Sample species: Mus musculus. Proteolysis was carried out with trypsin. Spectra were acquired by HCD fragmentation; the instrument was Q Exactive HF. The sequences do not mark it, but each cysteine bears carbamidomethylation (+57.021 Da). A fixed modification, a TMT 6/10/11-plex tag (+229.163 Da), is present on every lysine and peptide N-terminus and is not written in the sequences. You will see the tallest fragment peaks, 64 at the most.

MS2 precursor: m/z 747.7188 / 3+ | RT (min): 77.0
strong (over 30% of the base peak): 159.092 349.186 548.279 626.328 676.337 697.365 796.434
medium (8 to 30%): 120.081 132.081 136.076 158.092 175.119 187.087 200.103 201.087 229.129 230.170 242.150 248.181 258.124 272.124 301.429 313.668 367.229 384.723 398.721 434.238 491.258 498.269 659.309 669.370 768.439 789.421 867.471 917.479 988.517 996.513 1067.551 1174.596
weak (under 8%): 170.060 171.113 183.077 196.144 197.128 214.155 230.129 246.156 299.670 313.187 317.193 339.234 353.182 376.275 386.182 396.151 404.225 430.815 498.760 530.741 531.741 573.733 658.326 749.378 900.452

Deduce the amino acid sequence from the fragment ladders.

Charge 3+ and m/z 747.7188 put the neutral mass of the precursor at 2240.135 Da.

y ions in order from the C-terminus, measured from water plus a proton (19.018):
y1 175.119: +156.101 = R
y2 246.156: +71.037 = A
y3 317.193: +71.037 = A
y4 404.225: +87.032 = S
y5 491.258: +87.033 = S
y6 548.279: +57.021 = G
y7 676.337: +128.058 = Q
y8 789.421: +113.084 = L/I
y9 917.479: +128.058 = Q
y10 988.517: +71.038 = A
y11 1174.596: +186.079 = W
End of the y ladder to MH+: 1066.55 = a gap that this step does not resolve

Start at 1.007 (a proton) and follow the b series from the N-terminus:
b1 367.229: +366.222 = H with the terminal +229.16
b2 498.269: +131.040 = M
b3 626.328: +128.059 = Q
b4 697.365: +71.037 = A
b5 796.434: +99.069 = V
b6 867.471: +71.037 = A
b7 996.513: +129.042 = E
b8 1067.551: +71.038 = A

The match is HMQAVAEAWAQLQGSSAAR (calculated mass 2240.132 Da). The mass differences alone cannot distinguish L from I.

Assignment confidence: 99%
Matched peaks: 158.092 y1-NH3; 159.092 imm(W); 171.113 AV internal; 175.119 y1; 183.077 AE-H2O internal; 200.103 QA internal; 201.087 AE internal; 214.155 QL-CO internal; 229.129 y2-NH3; 230.129 AW-CO internal; 230.170 tag ion; 242.150 QL internal; 246.156 y2; 258.124 AW internal; 272.124 AEA internal; 313.187 AQL internal; 313.668 b3²⁺; 317.193 y3; 339.234 a1; 349.186 b4²⁺; 367.229 b1; 386.182 WAQ internal; 398.721 b5²⁺; 404.225 y4; 434.238 b6²⁺; 491.258 y5; 498.269 b2; 498.760 b7²⁺; 548.279 y6; 626.328 b3; 658.326 y7-H2O; 659.309 y7-NH3; 669.370 a4; 676.337 y7; 697.365 b4; 768.439 a5; 789.421 y8; 796.434 b5; 867.471 b6; 900.452 y9-NH3; 917.479 y9; 988.517 y10; 996.513 b7; 1067.551 b8; 1174.596 y11